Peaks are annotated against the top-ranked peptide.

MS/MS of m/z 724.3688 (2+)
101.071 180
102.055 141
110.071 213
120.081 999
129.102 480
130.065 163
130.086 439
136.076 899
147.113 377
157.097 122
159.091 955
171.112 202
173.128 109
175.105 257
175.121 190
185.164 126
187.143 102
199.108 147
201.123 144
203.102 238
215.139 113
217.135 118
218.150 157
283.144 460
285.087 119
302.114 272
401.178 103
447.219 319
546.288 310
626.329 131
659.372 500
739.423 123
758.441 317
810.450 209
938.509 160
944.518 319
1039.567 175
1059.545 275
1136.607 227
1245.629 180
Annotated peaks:
147.11  y1+ +K
218.15  y2+ +A
447.22  y4+ +ND
546.29  y5+ +V
659.37  y6+ +L
758.44  y7+ +V
944.52  y8+ +W
1059.55  y9+ +D
1245.63  y10+ +W
203.10  b2+ +TT
129.10  y1-H2O+
130.09  y1-NH3+
201.12  y2-NH3+
175.11  a2+
302.11  WD internal
159.09  Imm-W
Likeliest peptide: TTWDWVLVNDAK
Probability correct: 99%
Precursor error: +6.0 ppm | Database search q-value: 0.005 | Residues the ladder does not order: N9-D10

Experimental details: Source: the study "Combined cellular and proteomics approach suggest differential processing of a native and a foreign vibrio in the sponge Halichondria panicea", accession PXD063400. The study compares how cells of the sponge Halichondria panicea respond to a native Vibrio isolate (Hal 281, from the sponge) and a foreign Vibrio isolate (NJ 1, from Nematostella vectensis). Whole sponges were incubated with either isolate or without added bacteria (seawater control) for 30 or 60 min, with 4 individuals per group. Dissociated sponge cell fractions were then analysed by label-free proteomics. Conditions of this sample: organism: Halichondria panicea; material: dissociated sponge cells. Digestion protease: trypsin. Run on Q Exactive Plus, fragmented with HCD.